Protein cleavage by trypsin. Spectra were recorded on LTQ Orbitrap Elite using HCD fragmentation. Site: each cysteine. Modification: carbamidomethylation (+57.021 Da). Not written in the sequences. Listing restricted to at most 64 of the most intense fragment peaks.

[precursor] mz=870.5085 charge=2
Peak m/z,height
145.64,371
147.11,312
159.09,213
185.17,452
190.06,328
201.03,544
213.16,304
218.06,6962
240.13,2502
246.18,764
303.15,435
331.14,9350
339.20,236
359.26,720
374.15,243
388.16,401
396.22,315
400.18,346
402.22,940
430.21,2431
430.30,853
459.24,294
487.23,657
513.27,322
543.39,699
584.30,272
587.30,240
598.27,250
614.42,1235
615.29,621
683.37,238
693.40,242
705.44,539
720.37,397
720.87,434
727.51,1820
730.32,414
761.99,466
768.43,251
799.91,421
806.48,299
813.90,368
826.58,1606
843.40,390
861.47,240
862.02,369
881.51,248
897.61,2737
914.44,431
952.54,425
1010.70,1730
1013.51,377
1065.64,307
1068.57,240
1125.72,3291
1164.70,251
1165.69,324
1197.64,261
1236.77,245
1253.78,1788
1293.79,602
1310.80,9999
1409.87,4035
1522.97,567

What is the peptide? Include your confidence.
GCIVGQDLAVLALAIVK (99%)

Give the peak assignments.
147.11 (y1), 246.18 (y2), 359.26 (y3), 430.30 (y4), 543.39 (y5), 614.42 (y6), 727.51 (y7), 826.58 (y8), 897.61 (y9), 1010.70 (y10), 1125.72 (y11), 1253.78 (y12), 1310.80 (y13), 1409.87 (y14), 705.44 (y14(2+)), 1522.97 (y15), 761.99 (y15(2+)), 218.06 (b2), 331.14 (b3), 430.21 (b4), 487.23 (b5), 615.29 (b6), 730.32 (b7), 843.40 (b8), 914.44 (b9), 1013.51 (b10), 1197.64 (b12), 1293.79 (y13-17), 598.27 (b6-17), 190.06 (a2), 303.15 (a3), 402.22 (a4), 459.24 (a5), 587.30 (a6), 185.17 (int(IV-28)), 213.16 (int(IV)), 400.18 (int(VGQD))

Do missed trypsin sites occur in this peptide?
The peptide contains none.

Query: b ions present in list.
b2, b3, b4, b5, b6, b7, b8, b9, b10 and b12.

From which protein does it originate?
Small ribosomal subunit protein eS6B (rps602, Q9C0Z7), residues 99 to 115.